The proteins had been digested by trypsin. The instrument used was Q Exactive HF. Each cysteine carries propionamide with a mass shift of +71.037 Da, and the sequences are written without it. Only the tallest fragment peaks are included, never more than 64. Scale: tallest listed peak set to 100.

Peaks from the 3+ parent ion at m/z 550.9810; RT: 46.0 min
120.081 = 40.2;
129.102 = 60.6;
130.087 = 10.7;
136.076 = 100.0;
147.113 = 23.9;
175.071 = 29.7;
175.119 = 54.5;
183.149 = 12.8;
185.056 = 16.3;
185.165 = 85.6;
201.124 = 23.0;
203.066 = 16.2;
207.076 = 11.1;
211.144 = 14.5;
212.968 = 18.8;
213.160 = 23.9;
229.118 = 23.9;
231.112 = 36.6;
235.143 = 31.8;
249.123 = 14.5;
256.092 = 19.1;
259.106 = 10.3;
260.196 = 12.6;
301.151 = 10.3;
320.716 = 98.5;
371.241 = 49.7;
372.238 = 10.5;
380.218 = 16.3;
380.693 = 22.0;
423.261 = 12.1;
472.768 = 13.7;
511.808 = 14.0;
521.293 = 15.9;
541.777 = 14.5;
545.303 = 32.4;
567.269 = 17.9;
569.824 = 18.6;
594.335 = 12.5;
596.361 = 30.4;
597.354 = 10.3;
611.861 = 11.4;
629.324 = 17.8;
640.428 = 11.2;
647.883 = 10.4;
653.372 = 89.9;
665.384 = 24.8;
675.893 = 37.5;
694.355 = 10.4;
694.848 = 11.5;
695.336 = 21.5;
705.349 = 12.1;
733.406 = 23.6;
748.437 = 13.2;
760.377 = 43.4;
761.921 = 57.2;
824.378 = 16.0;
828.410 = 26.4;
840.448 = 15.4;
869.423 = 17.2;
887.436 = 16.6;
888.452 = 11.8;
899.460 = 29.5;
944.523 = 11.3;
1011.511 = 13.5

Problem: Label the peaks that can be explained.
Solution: 175.119 y1 +R, 371.241 y3 +PV, 640.428 y5 +LR, 320.716 y5++, 511.808 y9++, 611.861 y11++ +SL, 675.893 y13++ +GA, 733.406 y14++ +D, 761.921 y15++ +G, 301.151 b3 +KGD, 629.324 b7, 1011.511 b11, 545.303 prec-NH3+++

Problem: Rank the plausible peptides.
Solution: KGDGASLPIGDLRPVR
Match probability: 0.99
Next best: none in contention

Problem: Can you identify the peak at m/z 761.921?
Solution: The ion y15++ accounts for m/z 761.921: the last 15 residues (GDGASLPIGDLRPVR), charge 2+.

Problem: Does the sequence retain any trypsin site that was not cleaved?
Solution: The enzyme failed to cut after K1, giving a count of 1.